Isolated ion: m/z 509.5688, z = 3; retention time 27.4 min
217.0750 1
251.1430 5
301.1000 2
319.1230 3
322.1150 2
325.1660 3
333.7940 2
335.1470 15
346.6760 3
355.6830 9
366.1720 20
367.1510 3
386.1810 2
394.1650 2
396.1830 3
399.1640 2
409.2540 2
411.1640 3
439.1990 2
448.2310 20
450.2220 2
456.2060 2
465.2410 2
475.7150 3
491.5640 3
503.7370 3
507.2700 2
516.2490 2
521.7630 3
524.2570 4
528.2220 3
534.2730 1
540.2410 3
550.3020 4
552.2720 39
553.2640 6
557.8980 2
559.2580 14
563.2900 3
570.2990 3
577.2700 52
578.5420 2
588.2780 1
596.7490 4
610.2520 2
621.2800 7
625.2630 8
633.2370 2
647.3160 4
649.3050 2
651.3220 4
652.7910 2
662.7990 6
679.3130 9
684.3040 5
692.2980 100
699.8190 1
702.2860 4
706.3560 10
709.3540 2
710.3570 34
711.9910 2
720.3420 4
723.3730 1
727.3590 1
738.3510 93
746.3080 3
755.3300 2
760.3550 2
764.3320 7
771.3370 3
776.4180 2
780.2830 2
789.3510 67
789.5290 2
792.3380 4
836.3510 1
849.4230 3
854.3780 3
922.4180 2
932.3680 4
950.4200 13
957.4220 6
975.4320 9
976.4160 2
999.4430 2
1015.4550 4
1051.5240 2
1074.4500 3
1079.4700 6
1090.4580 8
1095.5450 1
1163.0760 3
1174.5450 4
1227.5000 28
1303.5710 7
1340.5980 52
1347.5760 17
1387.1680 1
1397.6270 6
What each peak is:
  335.1470 y2 +C(+57.02)R
  448.2310 y3 +L
  577.2700 y4 +E
  692.2980 y5 +D
  789.3510 y6 +P
  975.4320 y7 +W
  1090.4580 y8 +D
  1227.5000 y9 +H
  1340.5980 y10 +L
  720.3420 y11 2+ +V
  552.2720 b5
  738.3510 b6 +W
  950.4200 b8 +PD
  475.7150 b8 2+
  1079.4700 b9 +E
  540.2410 b9 2+
  559.2580 y4-H2O
  771.3370 y6-H2O
  386.1810 y6-H2O 2+
  957.4220 y7-H2O
  534.2730 b5-H2O
  1174.5450 b10-H2O
  710.3570 a6
  366.1720 internal LHD
  399.1640 internal DWP
  465.2410 internal VLHD
Possible sequences: {"SVLHDWPDELC(+57.02)R": 0.99}
Modified residues: carbamidomethylation on C11 | Calculated monoisotopic mass: 1525.6984 Da | Explained intensity: 71% | Protein's organism: Periconia digitata

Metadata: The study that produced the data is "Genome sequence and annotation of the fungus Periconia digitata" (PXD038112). Organism of origin: Periconia digitata. Sample details: strain: Y3 (CNCM I-4278); material: mycelium. Digest: trypsin. Instrument of acquisition: timsTOF Pro.